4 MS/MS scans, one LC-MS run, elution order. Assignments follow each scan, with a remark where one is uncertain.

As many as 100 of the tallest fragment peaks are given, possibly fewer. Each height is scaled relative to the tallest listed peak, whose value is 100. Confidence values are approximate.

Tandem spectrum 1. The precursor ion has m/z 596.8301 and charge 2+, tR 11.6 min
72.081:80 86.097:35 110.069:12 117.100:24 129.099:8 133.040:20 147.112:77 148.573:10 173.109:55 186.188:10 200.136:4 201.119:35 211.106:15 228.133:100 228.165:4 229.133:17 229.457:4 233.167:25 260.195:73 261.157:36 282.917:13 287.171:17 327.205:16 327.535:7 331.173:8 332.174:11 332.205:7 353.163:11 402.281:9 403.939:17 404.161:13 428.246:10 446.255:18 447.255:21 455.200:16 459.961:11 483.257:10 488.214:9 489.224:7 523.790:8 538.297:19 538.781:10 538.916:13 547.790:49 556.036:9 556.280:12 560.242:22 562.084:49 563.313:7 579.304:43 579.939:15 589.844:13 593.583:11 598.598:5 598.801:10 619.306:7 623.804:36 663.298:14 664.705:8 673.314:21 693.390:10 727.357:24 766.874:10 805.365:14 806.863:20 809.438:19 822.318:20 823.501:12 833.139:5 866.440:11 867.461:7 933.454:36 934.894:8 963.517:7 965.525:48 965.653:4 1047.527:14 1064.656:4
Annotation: 147.112 [y1 +K], 260.195 [y2 +I], 446.255 [y4 +GE], 965.525 [y8], 228.133 [b2 +VQ], 327.205 [b3 +V], 619.306 [b5 +EY], 933.454 [b8 +KGE], 428.246 [y4-H2O], 538.297 [y9-H2O^2], 538.781 [y9-NH3^2], 211.106 [b2-NH3], 200.136 [a2], 72.081 [V immonium], 86.097 [L/I immonium]
Suggested sequence: VQVEYKGEIK
How sure: 99%

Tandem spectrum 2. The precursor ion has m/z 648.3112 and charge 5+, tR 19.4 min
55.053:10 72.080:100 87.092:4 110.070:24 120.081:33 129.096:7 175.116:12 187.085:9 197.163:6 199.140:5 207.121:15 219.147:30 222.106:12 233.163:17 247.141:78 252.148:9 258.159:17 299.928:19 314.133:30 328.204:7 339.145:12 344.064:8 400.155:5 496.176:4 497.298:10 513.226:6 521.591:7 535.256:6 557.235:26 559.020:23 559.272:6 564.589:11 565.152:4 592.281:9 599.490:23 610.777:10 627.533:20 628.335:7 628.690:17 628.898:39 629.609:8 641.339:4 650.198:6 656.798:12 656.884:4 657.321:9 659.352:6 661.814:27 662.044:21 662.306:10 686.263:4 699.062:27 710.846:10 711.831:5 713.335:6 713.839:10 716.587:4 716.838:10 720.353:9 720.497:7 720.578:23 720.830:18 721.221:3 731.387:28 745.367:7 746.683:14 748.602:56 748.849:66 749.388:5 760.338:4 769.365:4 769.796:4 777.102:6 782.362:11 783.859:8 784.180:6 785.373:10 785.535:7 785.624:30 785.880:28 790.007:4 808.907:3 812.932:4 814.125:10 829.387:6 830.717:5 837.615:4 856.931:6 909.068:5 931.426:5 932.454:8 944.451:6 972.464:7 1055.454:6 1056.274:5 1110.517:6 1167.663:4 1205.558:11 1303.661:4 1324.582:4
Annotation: 175.116 [y1 +R], 258.159 [y4^2 +RPS], 932.454 [y8], 535.256 [y9^2 +H], 592.281 [y11^2 +GG], 656.798 [y12^2 +E], 713.335 [y13^2 +I], 521.591 [y14^3 +H], 564.589 [y15^3 +E], 247.141 [b2 +VF], 731.387 [b6], 659.352 [b10^2], 559.272 [b13^3 +NDE], 769.365 [b19^3], 497.298 [y4-H2O], 829.387 [b13-H2O^2], 219.147 [a2], 496.176 [internal-NDEH], 72.080 [V immonium], 110.070 [H immonium], 120.081 [F immonium], 713.839 [y13^2 iso1]
Suggested sequence: VFLSFHRPFWNDEHIEGGHSNTDRPSR
How sure: 90%

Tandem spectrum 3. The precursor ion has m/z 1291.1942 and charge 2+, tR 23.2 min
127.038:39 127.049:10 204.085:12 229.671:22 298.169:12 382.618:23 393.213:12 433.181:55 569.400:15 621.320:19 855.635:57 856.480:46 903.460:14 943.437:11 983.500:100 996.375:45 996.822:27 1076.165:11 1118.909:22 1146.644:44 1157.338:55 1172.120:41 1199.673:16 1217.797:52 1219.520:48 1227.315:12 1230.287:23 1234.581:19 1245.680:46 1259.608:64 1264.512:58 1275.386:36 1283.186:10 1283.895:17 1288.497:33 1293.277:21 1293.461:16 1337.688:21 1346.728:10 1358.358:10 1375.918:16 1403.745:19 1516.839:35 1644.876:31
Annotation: 1245.680 [y12], 1346.728 [y13 +T], 1403.745 [y14 +G], 1516.839 [y15 +L], 1644.876 [y16 +Q]
Suggested sequence: IGSNALHMIQLGTPPPPTTQALPAR
How sure: 60%

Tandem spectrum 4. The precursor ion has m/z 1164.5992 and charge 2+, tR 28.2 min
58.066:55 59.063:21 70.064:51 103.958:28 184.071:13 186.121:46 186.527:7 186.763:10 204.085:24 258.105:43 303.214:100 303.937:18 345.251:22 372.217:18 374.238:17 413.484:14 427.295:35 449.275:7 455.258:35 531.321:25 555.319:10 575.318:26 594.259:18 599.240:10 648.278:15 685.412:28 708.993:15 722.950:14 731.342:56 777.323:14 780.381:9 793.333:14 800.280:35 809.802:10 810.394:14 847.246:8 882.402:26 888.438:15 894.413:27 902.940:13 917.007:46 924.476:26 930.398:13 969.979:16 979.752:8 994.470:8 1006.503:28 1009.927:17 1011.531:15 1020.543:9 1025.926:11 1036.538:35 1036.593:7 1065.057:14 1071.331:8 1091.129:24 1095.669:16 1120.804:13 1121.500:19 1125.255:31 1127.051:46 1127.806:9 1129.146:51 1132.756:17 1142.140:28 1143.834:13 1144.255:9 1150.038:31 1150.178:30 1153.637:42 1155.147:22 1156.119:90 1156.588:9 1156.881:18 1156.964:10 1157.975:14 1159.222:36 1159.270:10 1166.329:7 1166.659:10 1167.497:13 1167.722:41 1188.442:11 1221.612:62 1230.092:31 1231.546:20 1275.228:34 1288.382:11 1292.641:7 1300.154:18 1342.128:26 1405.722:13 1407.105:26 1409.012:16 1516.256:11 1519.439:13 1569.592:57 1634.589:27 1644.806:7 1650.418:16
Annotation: 303.214 [y2 +KR], 531.321 [y4 +LD], 685.412 [y6 +PG], 1020.543 [y9 +TSF], 1292.641 [y13], 1405.722 [y14 +L], 917.007 [y18^2], 810.394 [b7], 1036.538 [b9 +IL], 1221.612 [b12 +AGG], 184.071 [b2-H2O], 793.333 [b7-NH3], 70.064 [P immonium]
Suggested sequence: NSFFSNIILAGGSTSFPGLDKR
How sure: 90%

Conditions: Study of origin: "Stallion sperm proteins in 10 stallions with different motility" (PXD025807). The biological source of the sample is Equus caballus. Split-sample study of stallion ejaculates: each ejaculate from 10 stallions was analysed as fresh spermatozoa and, from a second aliquot, as frozen-thawed spermatozoa. Label-free proteomics was used to find proteins that discriminate fresh from cryopreserved sperm and relate to motility. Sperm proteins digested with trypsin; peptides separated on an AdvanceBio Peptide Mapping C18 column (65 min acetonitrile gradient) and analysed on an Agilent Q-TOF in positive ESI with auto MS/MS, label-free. The sample: material: spermatozoa; method: reversed-phase UHPLC, positive ESI, Q-TOF, auto MS/MS, label-free. Digestion: trypsin. Fragmented using CID.